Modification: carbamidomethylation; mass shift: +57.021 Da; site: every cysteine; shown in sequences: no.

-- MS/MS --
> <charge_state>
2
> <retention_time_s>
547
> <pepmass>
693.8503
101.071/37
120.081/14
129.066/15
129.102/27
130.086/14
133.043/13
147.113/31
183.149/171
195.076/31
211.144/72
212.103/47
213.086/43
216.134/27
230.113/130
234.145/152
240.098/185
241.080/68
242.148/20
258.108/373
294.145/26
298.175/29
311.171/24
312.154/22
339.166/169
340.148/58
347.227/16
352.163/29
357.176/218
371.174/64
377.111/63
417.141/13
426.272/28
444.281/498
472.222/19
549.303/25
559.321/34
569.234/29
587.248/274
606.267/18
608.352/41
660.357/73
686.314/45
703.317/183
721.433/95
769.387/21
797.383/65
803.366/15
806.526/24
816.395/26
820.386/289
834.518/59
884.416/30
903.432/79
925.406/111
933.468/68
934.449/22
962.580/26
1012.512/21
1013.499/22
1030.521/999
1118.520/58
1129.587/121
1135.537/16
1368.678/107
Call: QEVPICTDPISK 0.99
Intensity explained: 79% | Bonds covered: 9 of 11 | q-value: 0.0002 | Precursor neutral mass: 1385.686 Da
Fragment assignments:
- 147.113: y1+
- 234.145: y2+
- 347.227: y3+
- 444.281: y4+
- 660.357: y6+
- 820.386: y7+
- 933.468: y8+
- 1030.521: y9+
- 1129.587: y10+
- 258.108: b2+
- 357.176: b3+
- 129.102: y1-H2O+
- 130.086: y1-NH3+
- 216.134: y2-H2O+
- 426.272: y4-H2O+
- 803.366: y7-NH3+
- 1012.512: y9-H2O+
- 1013.499: y9-NH3+
- 240.098: b2-H2O+
- 241.080: b2-NH3+
- 339.166: b3-H2O+
- 340.148: b3-NH3+
- 549.303: b5-H2O+
- 925.406: b8-H2O+
- 1135.537: b10-H2O+
- 101.071: a1+
- 230.113: a2+
- 183.149: PI-CO internal
- 211.144: PI internal
- 213.086: DP internal
- 298.175: PIS internal
- 371.174: PIC internal
- 377.111: CTD internal
- 472.222: PICT internal
- 587.248: PICTD internal
- 133.043: imm(C(cam))

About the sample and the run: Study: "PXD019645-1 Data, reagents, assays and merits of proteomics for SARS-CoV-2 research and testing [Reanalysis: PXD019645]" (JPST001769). Digestion enzyme: trypsin. What were the spectra measured on? Orbitrap Fusion Lumos.